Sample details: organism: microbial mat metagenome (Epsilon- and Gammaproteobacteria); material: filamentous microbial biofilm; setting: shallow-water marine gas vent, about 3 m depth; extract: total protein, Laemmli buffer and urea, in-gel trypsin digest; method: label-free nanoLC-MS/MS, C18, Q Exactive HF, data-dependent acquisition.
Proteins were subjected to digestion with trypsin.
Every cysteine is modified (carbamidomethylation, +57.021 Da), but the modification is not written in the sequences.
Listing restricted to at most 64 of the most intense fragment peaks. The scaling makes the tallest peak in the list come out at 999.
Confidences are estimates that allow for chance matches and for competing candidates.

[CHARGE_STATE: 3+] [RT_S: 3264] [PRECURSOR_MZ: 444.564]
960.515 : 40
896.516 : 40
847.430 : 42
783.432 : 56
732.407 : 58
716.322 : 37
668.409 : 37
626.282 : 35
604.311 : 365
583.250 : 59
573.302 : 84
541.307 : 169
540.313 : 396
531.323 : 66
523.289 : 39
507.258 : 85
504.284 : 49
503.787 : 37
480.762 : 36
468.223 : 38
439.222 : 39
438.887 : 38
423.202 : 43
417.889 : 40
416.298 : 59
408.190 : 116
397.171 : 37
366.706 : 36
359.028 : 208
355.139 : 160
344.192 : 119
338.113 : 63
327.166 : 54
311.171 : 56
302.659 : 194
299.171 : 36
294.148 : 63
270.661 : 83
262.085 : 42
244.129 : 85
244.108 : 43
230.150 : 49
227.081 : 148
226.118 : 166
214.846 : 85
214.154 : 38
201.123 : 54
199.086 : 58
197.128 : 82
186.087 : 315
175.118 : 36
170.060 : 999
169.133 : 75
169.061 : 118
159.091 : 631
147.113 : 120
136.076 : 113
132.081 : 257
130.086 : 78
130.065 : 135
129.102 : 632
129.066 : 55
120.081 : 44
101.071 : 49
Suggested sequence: WGQLDKPVNM[+15.9949]K (confident, 99%)
Modifications: oxidation on M10; Chemical formula: C59H94N16O17S; Calculated mass: 1330.6704 Da; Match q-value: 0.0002; Precursor neutral mass: 1330.670 Da
Assigned peaks:
101.07: immonium Q
129.10: y1-H2O
130.09: y1-NH3
147.11: y1
159.09: immonium W
230.15: y2-CH4SO
244.11: b2
270.66: y5-CH4SO++
294.15: y2
299.17: int GQL
302.66: y5++
311.17: int PVN
344.19: y3-CH4SO
355.14: b3-NH3
366.71: y6++
408.19: y3
438.89: prec-NH3+++
439.22: prec-NH3+++ 13C
468.22: b4-NH3
480.76: y8++
507.26: y4
540.31: y5-CH4SO
573.30: y10++
583.25: b5-NH3
604.31: y5
668.41: y6-CH4SO
732.41: y6
783.43: y7-CH4SO
847.43: y7
896.52: y8-CH4SO
960.52: y8